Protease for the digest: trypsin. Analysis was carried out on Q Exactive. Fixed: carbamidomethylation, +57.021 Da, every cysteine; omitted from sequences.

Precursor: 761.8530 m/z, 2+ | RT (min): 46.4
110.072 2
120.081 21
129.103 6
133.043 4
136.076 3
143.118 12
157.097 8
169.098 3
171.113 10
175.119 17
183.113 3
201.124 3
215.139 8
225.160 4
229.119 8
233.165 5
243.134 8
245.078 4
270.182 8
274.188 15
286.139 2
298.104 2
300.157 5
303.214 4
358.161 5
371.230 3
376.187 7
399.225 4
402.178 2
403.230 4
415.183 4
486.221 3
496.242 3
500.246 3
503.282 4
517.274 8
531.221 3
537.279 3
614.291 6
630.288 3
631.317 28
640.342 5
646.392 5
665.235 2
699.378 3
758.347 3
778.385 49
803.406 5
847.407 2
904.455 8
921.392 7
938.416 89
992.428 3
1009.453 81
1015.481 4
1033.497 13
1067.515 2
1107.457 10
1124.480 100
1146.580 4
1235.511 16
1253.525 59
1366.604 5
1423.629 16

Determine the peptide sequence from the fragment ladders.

The precursor m/z of 761.8530 at charge 2+ translates to a neutral mass of 1521.691 Da.

Reading from the C-terminal end, the y series starts at water plus a proton (19.018):
y1 175.119: +156.101 = R
y2 274.188: +99.069 = V
y3 403.230: +129.042 = E
y4 517.274: +114.044 = N
y5 631.317: +114.043 = N
y6 778.385: +147.068 = F
y7 938.416: +160.031 = C(+57.02)
y8 1009.453: +71.037 = A
y9 1124.480: +115.027 = D
y10 1253.525: +129.045 = E
y11 1366.604: +113.079 = L/I
y12 1423.629: +57.025 = G
Step from the last y ion to MH+: 99.07 = V

b series | from N-terminus | start H+ (1.007):
b? 157.097: +156.090 = a gap (could be R, or G + V, in either order)
b? 270.182: +113.085 = L/I
b? 399.225: +129.043 = E

The assignment is VGLEDACFNNEVR, and calculation gives its mass as 1521.688 Da. The masses do not tell L from I, so that choice is not read from the ladders.

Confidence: near certain, 99%
Fragment matches: 120.08 = imm(F); 129.10 = a2; 133.04 = imm(C(cam)); 143.12 = int GL-CO; 157.10 = b2; 171.11 = int GL; 175.12 = y1; 201.12 = int EV-CO; 215.14 = int LE-CO; 229.12 = int EV; 243.13 = int LE; 245.08 = int ED; 270.18 = b3; 274.19 = y2; 300.16 = int GLE; 358.16 = int LED; 371.23 = a4; 399.23 = b4; 403.23 = y3; 415.18 = int GLED; 496.24 = b5-H2O; 500.25 = y4-NH3; 517.27 = y4; 614.29 = y5-NH3; 631.32 = y5; 778.39 = y6; 921.39 = y7-NH3; 938.42 = y7; 992.43 = y8-NH3; 1009.45 = y8; 1107.46 = y9-NH3; 1124.48 = y9; 1235.51 = y10-H2O; 1253.53 = y10; 1366.60 = y11; 1423.63 = y12